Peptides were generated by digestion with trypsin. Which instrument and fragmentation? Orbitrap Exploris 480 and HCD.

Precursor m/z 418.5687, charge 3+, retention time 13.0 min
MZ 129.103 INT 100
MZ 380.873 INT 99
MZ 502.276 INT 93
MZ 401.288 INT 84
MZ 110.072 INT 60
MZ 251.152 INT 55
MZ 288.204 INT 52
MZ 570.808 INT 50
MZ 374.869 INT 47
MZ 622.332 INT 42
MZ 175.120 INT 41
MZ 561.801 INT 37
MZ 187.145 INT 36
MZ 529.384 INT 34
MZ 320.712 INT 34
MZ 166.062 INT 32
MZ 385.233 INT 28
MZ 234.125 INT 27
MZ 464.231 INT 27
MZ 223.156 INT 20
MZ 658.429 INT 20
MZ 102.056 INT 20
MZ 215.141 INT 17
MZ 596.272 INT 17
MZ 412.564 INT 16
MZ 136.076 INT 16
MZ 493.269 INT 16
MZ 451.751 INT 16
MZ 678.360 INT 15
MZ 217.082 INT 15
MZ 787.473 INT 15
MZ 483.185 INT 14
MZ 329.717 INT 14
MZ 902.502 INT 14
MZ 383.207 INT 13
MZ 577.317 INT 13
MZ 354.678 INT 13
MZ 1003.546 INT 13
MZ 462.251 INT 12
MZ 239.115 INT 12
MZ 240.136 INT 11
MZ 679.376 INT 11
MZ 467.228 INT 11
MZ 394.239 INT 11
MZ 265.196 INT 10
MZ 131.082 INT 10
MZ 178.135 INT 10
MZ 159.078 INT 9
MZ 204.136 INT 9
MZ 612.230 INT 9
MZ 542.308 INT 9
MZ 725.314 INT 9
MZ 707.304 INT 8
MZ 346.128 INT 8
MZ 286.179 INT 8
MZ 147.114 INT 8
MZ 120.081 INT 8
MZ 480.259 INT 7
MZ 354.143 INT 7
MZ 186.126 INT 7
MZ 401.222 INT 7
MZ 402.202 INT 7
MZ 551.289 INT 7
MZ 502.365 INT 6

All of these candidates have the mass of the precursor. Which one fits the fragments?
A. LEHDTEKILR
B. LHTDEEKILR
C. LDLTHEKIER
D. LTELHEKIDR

Candidate B. The matched b and y ions number 10 for A, 18 for B, 2 for C and 3 for D.

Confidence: 99%
Peak labels: 175.120 is y1; 288.204 is y2; 401.288 is y3; 529.384 is y4; 265.196 is y4^2; 658.429 is y5; 329.717 is y5^2; 787.473 is y6; 394.239 is y6^2; 902.502 is y7; 451.751 is y7^2; 1003.546 is y8; 502.276 is y8^2; 570.808 is y9^2; 380.873 is y9^3; 251.152 is b2; 467.228 is b4; 596.272 is b5; 725.314 is b6; 320.712 is y5-18^2; 385.233 is y6-18^2; 493.269 is y8-18^2; 561.801 is y9-18^2; 707.304 is b6-18; 223.156 is a2; 412.564 is precursor-18^3; 217.082 is internal-TD; 239.115 is internal-HT; 346.128 is internal-TDE; 354.143 is internal-HTD; 483.185 is internal-HTDE; 102.056 is E immonium; 110.072 is H immonium